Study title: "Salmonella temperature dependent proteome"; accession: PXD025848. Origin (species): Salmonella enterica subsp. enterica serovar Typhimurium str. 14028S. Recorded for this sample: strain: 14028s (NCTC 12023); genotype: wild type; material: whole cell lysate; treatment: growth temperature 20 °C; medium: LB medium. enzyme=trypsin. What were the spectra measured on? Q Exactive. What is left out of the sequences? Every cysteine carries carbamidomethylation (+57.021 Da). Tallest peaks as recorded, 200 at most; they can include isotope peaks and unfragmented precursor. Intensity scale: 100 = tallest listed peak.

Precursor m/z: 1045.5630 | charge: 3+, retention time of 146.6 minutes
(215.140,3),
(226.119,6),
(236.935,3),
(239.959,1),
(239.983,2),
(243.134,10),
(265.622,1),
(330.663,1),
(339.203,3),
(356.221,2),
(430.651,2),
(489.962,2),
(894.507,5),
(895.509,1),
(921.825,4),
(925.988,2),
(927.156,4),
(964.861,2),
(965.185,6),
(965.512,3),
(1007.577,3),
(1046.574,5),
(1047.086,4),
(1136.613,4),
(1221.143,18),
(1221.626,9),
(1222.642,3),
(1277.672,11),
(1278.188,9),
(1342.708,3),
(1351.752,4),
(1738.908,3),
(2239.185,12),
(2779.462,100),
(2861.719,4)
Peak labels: 894.507 (y8), 1007.577 (y9), 1136.613 (y10), 1351.752 (y12), 925.988 (y16^2), 2239.185 (y20), 1221.143 (y22^2), 1277.672 (y23^2), 2779.462 (y25), 927.156 (y25^3), 243.134 (b2), 356.221 (b3), 215.140 (a2), 226.119 (PQ internal), 339.203 (LPQ internal), 895.509 (y8 isotope)
Possible peptides:
1. LELPQLSDFGALLEEQSKEISTTIAFVR | 90%
Mods: none | Formula: C141H228N34O46 | Calculated mass: 3133.6547 Da | Order taken from the database: L1-E2, P4-Q5, S7-D8, F9-L12, L13-Q16, S17-K18, S21-R28